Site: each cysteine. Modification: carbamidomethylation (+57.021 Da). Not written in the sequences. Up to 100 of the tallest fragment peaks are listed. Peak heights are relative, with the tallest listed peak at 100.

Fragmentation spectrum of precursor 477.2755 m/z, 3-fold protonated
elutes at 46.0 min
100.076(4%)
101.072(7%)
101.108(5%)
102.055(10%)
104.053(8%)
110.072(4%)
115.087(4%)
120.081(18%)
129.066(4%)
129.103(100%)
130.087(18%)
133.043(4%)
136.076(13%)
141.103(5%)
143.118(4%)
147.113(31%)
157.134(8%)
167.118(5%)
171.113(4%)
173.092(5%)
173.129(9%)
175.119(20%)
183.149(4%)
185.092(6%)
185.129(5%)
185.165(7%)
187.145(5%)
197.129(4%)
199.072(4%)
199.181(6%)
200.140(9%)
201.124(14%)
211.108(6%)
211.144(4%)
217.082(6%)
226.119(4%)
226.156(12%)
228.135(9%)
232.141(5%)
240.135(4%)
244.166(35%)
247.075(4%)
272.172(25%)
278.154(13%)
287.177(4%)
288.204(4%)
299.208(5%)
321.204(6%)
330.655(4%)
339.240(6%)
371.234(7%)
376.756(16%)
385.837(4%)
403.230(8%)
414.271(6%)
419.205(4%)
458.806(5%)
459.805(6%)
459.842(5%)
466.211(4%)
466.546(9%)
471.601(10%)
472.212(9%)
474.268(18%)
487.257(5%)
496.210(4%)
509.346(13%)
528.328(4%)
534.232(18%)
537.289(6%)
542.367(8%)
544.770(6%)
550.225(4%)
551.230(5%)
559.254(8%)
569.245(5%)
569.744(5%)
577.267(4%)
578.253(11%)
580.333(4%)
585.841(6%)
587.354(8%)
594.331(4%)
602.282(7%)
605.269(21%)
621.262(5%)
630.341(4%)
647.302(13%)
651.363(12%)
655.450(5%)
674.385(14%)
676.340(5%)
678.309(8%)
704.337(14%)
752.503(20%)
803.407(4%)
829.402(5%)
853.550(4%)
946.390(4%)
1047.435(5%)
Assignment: KMDTTTPLKGIPK - very strong, 99%
Modified residues: none | Chemical formula: C63H112N16O19S | Monoisotopic mass: 1428.8010 Da | Intensity explained: 39% | Protein match: Negative elongation factor A (NELFA, Q9H3P2) | Residues: 207-219 | Organism: Homo sapiens | Stretches of unproven order: none
Ion assignments: 101.108 a1+; 104.053 imm. M; 129.103 y1-H2O+; 130.087 y1-NH3+; 147.113 y1+; 226.156 y2-H2O+; 244.166 y2+; 299.208 internal LKG; 330.655 b6-H2O++; 339.240 y3-H2O+; 376.756 y7++; 414.271 y4+; 471.601 prec-NH3+++; 509.346 internal PLKGI; 528.328 y10++; 537.289 b10++; 542.367 y5+; 559.254 b5-H2O+; 577.267 b5+; 585.841 y11++; 651.363 y12++; 655.450 y6+; 678.309 b6+; 752.503 y7+; 853.550 y8+

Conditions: Organism of origin: Homo sapiens. Experimental condition: strain: K562; material: cytoplasmic fraction; extract: total protein; method: nanoLC-MS/MS Q Exactive Plus, data-dependent. Enzyme used for proteolysis: trypsin. Acquired with HCD fragmentation.